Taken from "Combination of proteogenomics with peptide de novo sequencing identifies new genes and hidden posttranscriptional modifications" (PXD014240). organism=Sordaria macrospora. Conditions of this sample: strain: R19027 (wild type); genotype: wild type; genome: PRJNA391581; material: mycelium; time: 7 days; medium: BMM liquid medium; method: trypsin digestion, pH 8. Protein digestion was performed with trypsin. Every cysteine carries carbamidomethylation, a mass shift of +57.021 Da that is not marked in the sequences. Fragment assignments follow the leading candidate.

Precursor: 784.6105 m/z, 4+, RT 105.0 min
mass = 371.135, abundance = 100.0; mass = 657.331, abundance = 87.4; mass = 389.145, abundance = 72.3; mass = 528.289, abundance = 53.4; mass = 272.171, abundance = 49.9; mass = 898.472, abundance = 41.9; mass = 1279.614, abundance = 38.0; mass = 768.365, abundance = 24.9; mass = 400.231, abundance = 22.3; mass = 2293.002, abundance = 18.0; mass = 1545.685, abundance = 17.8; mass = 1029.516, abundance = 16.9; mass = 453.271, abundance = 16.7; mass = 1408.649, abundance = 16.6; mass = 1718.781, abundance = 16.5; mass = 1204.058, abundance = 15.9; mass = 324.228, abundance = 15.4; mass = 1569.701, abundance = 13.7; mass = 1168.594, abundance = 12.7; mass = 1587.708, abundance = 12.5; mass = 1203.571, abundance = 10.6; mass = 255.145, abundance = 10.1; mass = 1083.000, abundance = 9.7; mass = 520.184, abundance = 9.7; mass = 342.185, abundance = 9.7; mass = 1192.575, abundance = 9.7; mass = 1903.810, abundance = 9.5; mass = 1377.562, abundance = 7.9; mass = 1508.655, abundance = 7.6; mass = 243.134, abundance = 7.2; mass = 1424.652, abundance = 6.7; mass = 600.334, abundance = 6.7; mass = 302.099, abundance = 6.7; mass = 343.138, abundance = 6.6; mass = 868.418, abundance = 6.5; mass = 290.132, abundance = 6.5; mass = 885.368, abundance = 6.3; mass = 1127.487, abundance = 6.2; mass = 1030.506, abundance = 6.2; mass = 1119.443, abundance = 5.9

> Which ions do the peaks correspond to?
272.171 → y2
400.231 → y3
528.289 → y4
657.331 → y5
898.472 → y7
1029.516 → y8
1192.575 → y9
1279.614 → y10
1408.649 → y11
1903.810 → y15
2293.002 → y18
389.145 → b3
520.184 → b4
255.145 → y2-17
768.365 → y6-17
371.135 → b3-18
243.134 → internal IE
324.228 → internal PII
342.185 → internal MPI
453.271 → internal PIIE
600.334 → internal PIIEF

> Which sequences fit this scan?
  DSWMPIIEFLDDQHESYMLQEQQPR [high]

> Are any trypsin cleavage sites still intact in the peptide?
No missed sites.

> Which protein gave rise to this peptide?
Septin-type G domain-containing protein (SMACR_02641, A0A8S9A615), residues 108 to 132.